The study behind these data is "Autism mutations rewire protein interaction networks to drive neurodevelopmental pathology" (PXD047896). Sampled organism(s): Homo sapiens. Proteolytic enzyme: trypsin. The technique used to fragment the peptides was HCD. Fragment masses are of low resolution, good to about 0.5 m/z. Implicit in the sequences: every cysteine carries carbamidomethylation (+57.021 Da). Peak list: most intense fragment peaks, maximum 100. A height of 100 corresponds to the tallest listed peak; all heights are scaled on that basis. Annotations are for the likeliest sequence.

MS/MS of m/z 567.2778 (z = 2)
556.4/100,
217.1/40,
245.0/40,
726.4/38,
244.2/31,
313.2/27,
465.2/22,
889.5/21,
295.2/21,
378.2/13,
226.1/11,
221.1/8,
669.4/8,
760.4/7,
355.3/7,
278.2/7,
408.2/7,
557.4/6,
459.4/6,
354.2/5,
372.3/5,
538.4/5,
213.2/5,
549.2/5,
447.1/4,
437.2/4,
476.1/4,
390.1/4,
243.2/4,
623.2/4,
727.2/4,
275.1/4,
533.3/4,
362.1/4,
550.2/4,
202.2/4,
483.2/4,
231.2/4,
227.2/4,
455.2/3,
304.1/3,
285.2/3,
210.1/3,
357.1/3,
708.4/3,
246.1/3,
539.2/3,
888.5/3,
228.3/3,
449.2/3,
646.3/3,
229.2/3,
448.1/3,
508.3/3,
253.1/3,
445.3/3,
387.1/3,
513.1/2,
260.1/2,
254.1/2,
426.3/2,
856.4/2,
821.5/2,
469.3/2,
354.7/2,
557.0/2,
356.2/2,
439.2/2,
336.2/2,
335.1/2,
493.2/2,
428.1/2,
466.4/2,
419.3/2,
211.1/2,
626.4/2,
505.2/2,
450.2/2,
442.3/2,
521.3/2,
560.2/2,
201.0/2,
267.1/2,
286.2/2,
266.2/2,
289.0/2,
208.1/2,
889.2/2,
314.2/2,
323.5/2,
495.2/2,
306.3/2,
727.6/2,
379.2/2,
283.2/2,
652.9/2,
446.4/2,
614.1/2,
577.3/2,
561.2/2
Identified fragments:
244.2,y2 +PK
372.3,y3 +Q
459.4,y4 +S
556.4,y5 +P
669.4,y6 +L
726.4,y7 +G
889.5,y8 +Y
245.0,b2 +DE
408.2,b3 +Y
465.2,b4 +G
226.1,y2-H2O
538.4,y5-H2O
390.1,b3-H2O
447.1,b4-H2O
217.1,a2
437.2,a4
466.4,b4 isotope
Best candidate: DEYGLPSQPK, probability 0.99
PTMs: none
Molecular formula: C50H76N12O18
Calculated mass: 1132.5401 Da
Intensity explained: 54%
Bond coverage: 7 of 9
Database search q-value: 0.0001
Protein's organism: Homo sapiens
Precursor neutral mass: 1132.541 Da
Order taken from the database: D1-E2, P9-K10